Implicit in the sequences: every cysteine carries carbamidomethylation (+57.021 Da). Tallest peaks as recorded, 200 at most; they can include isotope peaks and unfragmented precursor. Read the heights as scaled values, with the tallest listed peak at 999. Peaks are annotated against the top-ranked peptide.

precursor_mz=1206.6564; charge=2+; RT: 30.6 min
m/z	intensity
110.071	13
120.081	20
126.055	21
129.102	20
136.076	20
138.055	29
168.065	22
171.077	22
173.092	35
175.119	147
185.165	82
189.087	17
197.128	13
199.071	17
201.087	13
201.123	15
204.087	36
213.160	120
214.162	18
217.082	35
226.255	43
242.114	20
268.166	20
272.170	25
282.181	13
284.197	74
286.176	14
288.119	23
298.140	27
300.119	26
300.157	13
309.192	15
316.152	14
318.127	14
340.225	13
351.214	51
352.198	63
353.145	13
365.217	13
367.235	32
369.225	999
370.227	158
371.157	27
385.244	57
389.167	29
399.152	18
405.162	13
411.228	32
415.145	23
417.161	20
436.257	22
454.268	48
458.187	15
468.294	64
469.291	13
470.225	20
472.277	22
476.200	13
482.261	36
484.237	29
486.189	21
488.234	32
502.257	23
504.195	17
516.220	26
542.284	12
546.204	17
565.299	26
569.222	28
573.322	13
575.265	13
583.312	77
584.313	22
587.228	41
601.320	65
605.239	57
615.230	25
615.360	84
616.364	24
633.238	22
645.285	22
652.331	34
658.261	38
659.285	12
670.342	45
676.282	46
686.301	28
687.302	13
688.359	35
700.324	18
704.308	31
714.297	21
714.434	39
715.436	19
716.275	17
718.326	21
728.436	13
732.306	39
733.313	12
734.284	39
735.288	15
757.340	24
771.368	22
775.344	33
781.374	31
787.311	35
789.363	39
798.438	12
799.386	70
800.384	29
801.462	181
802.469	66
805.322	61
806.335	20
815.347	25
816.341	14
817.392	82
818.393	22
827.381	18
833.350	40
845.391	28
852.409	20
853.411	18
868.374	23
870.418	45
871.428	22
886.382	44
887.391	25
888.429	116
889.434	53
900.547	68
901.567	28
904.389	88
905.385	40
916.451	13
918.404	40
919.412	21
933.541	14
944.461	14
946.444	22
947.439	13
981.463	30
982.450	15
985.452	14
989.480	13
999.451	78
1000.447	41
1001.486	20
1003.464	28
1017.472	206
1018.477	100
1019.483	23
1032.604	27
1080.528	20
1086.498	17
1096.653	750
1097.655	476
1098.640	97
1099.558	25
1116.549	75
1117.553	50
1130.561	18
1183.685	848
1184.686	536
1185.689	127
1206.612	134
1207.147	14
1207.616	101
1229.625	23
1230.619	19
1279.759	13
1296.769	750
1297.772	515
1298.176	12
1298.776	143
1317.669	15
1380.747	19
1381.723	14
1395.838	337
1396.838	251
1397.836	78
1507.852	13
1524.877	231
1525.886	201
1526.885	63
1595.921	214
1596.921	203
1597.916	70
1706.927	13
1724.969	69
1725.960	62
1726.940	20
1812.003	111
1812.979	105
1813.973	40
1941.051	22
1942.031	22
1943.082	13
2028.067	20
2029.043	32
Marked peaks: 120.081 immonium F, 171.077 internal-TS-H2O, 173.092 internal-AT, 175.119 y1, 185.165 a2, 189.087 internal-TS, 197.128 internal-PV, 199.071 internal-SE-H2O, 201.087 internal-EA, 201.123 internal-LS, 213.160 b2, 214.162 b2 M+1, 217.082 internal-SE, 268.166 internal-IAT-H2O, 272.170 y2, 284.197 b3, 286.176 internal-IAT, 288.119 internal-SEA, 300.157 internal-AEV, 351.214 y3-H2O, 352.198 y3-NH3, 367.235 b4-H2O, 369.225 y3, 370.227 y3 M+1, 385.244 b4, 389.167 internal-ATSE, 405.162 internal-TSES, 417.161 internal-ESEA, 454.268 b5-H2O, 468.294 y4, 472.277 b5, 573.322 a6, 583.312 b6-H2O, 584.313 b6-H2O M+1, 601.320 b6, 615.360 y5, 616.364 y5 M+1, 670.342 b7-H2O, 688.359 b7, 714.434 y6, 715.436 y6 M+1, 799.386 b8-H2O, 800.384 b8-H2O M+1, 801.462 y7, 802.469 y7 M+1, 817.392 b8, 818.393 b8 M+1, 870.418 b9-H2O, 871.428 b9-H2O M+1, 888.429 b9, 889.434 b9 M+1, 989.480 a10, 999.451 b10-H2O, 1000.447 b10-H2O M+1, 1017.472 b10, 1018.477 b10 M+1, 1019.483 b10 M+2, 1096.653 y10, 1097.655 y10 M+1, 1116.549 b11, 1117.553 b11 M+1, 1183.685 y11, 1184.686 y11 M+1, 1185.689 y11 M+2, 1229.625 b12, 1230.619 b12 M+1, 1279.759 y12-NH3, 1296.769 y12, 1297.772 y12 M+1, 1298.776 y12 M+2, 1395.838 y13, 1396.838 y13 M+1, 1397.836 y13 M+2, 1507.852 y14-NH3, 1524.877 y14, 1525.886 y14 M+1, 1526.885 y14 M+2, 1595.921 y15, 1596.921 y15 M+1, 1597.916 y15 M+2, 1706.927 y16-H2O, 1724.969 y16, 1725.960 y16 M+1, 1812.003 y17, 1941.051 y18, 2028.067 y19
Rank 1: VIATSESEAEVLSPVVSVFVPPR
How sure: secure
Lower-ranked matches: none found
Modified residues: none
Calculated monoisotopic mass: 2411.2948 Da
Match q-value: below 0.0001
Order not shown by the fragments: V1-I2, P14-V16

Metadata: For digestion, trypsin was used. Measured on Orbitrap Exploris 480.